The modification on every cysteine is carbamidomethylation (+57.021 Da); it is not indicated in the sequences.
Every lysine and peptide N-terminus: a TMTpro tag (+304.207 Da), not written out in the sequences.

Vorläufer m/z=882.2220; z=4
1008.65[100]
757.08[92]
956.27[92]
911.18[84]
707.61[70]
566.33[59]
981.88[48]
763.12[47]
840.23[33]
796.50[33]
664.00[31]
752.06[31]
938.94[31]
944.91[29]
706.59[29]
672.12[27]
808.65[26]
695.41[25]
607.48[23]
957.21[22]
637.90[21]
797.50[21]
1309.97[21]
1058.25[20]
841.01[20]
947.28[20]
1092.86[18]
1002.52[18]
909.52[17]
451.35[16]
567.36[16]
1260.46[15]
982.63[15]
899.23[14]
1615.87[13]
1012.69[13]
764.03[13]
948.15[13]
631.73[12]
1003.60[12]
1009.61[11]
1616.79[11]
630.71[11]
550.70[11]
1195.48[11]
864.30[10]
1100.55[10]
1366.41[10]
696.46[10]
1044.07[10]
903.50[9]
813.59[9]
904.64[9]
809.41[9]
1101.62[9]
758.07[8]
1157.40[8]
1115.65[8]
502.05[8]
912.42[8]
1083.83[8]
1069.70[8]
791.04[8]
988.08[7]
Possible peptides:
#1 WLYFDALECLPEDKEVLTEDK (99%)
Calculated mass: 3524.8571 Da
Precursor error: +0.5 ppm
Bond coverage: 12 of 20
Precursor neutral mass: 3524.859 Da
Order not fixed by the main ion series: W1-A6, P11-K14
Marked peaks:
451.35: y1
566.33: y2
567.36: y2 isotope
637.90: y11+++
695.41: y3
696.46: y3 isotope
752.06: b9++
796.50: y4
797.50: y4 isotope
808.65: b10++
909.52: y5
947.28: y11-H2O++
956.27: y11++
1008.65: y6
1009.61: y6 isotope
1012.69: y12++ or y20+++
1083.83: y13-H2O++
1092.86: y13++
1100.55: b6
1101.62: b6 isotope
1157.40: y14++
1195.48: b14++
1615.87: b10
1616.79: b10 isotope

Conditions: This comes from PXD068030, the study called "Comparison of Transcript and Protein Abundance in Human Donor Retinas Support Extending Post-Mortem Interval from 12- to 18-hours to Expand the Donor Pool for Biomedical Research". This one is from Homo sapiens. The sample: material: retina (macular punch inferior to fovea); mixed in multiplex: post-mortem interval 12 h and 18 h, 7 donors; fraction: high pH fraction 30% acetonitrile. Proteins were proteolysed with trypsin. The peptide ions were fragmented by CID; the mass spectrometer was Orbitrap Eclipse. Expect fragment mass errors of up to 0.5 m/z.